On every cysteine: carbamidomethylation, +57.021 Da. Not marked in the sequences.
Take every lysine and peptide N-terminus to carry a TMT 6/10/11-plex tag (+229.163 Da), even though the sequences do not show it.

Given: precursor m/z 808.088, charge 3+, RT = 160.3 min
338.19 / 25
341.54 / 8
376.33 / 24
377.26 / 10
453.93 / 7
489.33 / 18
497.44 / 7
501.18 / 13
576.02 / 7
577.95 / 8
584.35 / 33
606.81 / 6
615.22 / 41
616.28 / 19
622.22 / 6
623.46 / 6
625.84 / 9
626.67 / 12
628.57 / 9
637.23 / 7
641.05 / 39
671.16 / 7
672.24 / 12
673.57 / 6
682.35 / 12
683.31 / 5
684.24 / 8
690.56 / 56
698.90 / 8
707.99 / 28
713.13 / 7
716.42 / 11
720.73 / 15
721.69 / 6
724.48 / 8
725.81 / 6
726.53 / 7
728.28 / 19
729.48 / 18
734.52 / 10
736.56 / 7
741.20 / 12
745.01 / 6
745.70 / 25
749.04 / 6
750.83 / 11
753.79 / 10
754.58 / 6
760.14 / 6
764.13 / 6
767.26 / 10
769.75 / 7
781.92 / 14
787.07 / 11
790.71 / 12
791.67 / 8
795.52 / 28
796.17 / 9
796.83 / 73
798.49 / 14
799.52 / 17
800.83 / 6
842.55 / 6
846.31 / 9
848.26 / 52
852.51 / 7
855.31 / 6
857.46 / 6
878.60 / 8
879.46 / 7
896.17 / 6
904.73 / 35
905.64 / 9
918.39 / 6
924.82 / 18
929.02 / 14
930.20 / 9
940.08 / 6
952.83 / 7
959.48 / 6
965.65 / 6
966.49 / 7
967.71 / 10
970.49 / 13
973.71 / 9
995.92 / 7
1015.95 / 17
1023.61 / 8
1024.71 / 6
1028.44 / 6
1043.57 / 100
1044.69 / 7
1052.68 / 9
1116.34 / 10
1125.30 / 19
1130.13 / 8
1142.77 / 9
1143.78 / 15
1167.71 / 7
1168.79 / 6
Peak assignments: 338.19 is y2 +YR; 501.18 is y3 +Y; 615.22 is y4 +N; 728.28 is y5 +I; 799.52 is y6 +A; 1043.57 is y8 +DE; 628.57 is y10++ +IV; 497.44 is b3 +APV; 682.35 is b5 +NA; 795.52 is b6 +I; 1052.68 is b8 +EQ; 1167.71 is b9 +D; 584.35 is b9++; 641.05 is b10++ +I; 690.56 is b11++ +V; 848.26 is b14++ +DEA; 904.73 is b15++ +I; 616.28 is y4 isotope; 683.31 is b5 isotope; 1044.69 is y8 isotope; 1168.79 is b9 isotope
Peptide call: APVNAIEQDIVDEAINYYR, 0.99
Calculated monoisotopic mass: 2421.2379 Da
Intensity explained: 40%
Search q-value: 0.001
Neutral mass: 2421.242 Da
Order not shown by the fragments: A1-V3, N4-A5, E7-Q8, D12-E13, Y18-R19

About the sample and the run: Origin (species): Paratrimastix pyriformis. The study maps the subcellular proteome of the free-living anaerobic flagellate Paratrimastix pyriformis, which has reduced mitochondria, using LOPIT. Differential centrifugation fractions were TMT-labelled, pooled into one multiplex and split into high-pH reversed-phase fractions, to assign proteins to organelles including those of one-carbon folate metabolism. The sample: material: cells; tmt channels: differential centrifugation subcellular fractions (LOPIT). Proteins were cut into peptides with trypsin. Fragmentation by CID; spectra measured on Orbitrap Fusion. Expect fragment mass errors of up to 0.5 m/z.